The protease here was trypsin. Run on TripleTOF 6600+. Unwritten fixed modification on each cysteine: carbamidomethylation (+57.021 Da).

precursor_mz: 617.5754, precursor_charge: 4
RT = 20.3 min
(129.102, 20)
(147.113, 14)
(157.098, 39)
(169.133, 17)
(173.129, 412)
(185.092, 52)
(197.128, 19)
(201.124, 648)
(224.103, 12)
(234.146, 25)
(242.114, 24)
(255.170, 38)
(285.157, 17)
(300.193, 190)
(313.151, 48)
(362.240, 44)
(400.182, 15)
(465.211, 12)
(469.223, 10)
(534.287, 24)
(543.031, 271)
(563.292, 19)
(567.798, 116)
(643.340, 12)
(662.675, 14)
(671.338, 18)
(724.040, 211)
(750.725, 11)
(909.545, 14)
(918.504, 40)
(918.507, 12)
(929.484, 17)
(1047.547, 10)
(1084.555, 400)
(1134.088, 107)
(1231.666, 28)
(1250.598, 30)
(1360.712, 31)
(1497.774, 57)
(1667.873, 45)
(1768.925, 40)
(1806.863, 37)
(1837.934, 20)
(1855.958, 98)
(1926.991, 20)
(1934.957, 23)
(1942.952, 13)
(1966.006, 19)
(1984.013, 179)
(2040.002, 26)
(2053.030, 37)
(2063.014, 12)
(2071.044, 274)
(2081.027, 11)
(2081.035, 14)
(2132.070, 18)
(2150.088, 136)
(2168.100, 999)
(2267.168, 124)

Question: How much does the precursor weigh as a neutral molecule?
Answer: The expression (m/z − 1.00728) × 4 evaluates to 2466.272 Da.

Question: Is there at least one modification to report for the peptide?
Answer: No reportable modification.

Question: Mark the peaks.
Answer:
| m/z | ion |
|---|---|
| 2168.100 | y21+ |
| 201.124 | b2+ |
| 173.129 | a2+ |
| 1084.555 | y21++ |
| 2071.044 | y20+ |
| 300.193 | b3+ |
| 1984.013 | y19+ |
| 2150.088 | y21-H2O+ |
| 2267.168 | y22+ |
| 1134.088 | y22++ |
| 1855.958 | y17+ |
| 1497.774 | y13+ |
| 185.092 | int. PS |
| 313.151 | int. PSGA |
| 1667.873 | y15+ |
| 362.240 | y3+ |
| 918.504 | y8+ |
| 1768.925 | y16+ |
| 157.098 | int. PS-CO |
| 2053.030 | y20-H2O+ |
| 1360.712 | y12+ |
| 1231.666 | y11+ |
| 234.146 | y2+ |
| 242.114 | int. PSG |
| 534.287 | y5+ |
| 1926.991 | y18+ |
| 129.102 | y1-H2O+ |
| 1837.934 | y17-H2O+ |
| 197.128 | int. VP |
| 1966.006 | y19-H2O+ |
| 169.133 | int. VP-CO |
| 400.182 | int. PSGAS |
| 147.113 | y1+ |
| 224.103 | int. PSG-H2O |
| 1047.547 | y9+ |

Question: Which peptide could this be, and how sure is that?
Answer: SIVPSGASTGIHEALELRDGDKSK (almost certain)

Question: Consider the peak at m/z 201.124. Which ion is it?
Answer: It is b2+ at m/z 201.124: the first 2 residues (SI), charge 1+.

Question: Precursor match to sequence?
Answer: The deviation from the calculated m/z of 617.5751 is +0.4 ppm.

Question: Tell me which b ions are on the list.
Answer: b2 and b3.

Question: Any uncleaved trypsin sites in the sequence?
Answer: Missed after R18 and K22; count 2.